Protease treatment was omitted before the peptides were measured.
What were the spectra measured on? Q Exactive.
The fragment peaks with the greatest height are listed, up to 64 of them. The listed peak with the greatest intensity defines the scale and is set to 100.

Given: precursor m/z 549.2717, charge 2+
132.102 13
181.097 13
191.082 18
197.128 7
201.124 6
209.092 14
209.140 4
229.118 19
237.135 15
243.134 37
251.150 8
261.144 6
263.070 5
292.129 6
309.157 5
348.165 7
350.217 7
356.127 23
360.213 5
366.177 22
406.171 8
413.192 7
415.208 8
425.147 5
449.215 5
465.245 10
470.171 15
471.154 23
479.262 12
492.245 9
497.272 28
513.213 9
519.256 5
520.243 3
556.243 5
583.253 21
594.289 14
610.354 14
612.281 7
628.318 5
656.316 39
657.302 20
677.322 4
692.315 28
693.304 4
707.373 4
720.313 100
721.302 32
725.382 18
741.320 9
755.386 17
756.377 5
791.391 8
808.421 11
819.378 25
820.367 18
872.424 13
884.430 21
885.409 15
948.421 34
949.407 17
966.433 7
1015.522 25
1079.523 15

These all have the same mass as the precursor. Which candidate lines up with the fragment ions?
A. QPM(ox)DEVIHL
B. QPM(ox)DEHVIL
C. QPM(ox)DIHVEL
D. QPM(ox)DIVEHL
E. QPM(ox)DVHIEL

C fits best.

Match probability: 99%
Labelled peaks: {"b6-H2O": 720.31, "y2-H2O": 243.13, "b8-H2O": 948.42, "b6-NH3": 721.30, "y4": 497.27, "b7-H2O": 819.38, "b3-NH3": 356.13, "b4-NH3": 471.15, "DIH internal": 366.18, "b5-H2O": 583.25, "DI internal": 229.12, "b7-NH3": 820.37, "y6": 725.38, "b8-NH3": 949.41, "b4-H2O": 470.17, "HV internal": 237.14, "b2-NH3": 209.09, "y5": 610.35, "y1": 132.10, "y7": 872.42, "y4-H2O": 479.26, "y7-CH4SO": 808.42, "DIHV internal": 465.25, "M(ox)DIH internal": 513.21, "IH internal": 251.15, "IHV internal": 350.22, "b8": 966.43, "DI-CO internal": 201.12, "y2": 261.14, "M(ox)D internal": 263.07, "b3-CH4SO": 309.16, "y3": 360.21, "HV-CO internal": 209.14, "y6-H2O": 707.37}